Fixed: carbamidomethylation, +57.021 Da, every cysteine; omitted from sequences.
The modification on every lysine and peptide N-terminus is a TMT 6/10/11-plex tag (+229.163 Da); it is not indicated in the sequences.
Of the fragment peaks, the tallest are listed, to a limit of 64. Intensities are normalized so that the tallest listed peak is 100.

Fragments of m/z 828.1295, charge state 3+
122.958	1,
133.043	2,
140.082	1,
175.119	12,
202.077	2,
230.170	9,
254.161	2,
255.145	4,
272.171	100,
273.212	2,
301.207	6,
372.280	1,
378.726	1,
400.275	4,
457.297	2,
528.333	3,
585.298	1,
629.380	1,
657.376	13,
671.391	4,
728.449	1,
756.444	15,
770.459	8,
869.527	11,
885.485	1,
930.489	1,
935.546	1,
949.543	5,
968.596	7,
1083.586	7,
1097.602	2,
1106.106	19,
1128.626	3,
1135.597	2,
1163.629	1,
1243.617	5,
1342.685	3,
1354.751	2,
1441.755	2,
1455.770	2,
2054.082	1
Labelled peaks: immonium C(cam) (133.043); y1 (175.119); whole tag (230.170); y2-H2O (254.161); y2-NH3 (255.145); y2 (272.171); a1 (273.212); b1 (301.207); a2 (372.280); b2 (400.275); b3 (457.297); b4 (528.333); y5 (585.298); a5 (629.380); b5 (657.376); int KPTD (671.391); a6 (728.449); b6 (756.444); int PTDVK (770.459); b7 (869.527); b14(2+) (949.543); b8 (968.596); b17-NH3(2+) (1097.602); b17(2+) (1106.106); b9 (1128.626); y10 (1354.751); b12 (1441.755)
Interpretation: AVGAEVIVCPTDVKPTDPR (near certain)
Precursor mass error: -0.0 ppm
Matched intensity: 89%
Measured neutral mass: 2481.367 Da
Order not shown by the fragments: P10-D12, V13-K14, P15-D17

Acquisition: Taxon: Chryseobacterium sp. P567. The protein sample was treated with trypsin for digestion. Precursors were fragmented using HCD; instrument: Orbitrap Exploris 480.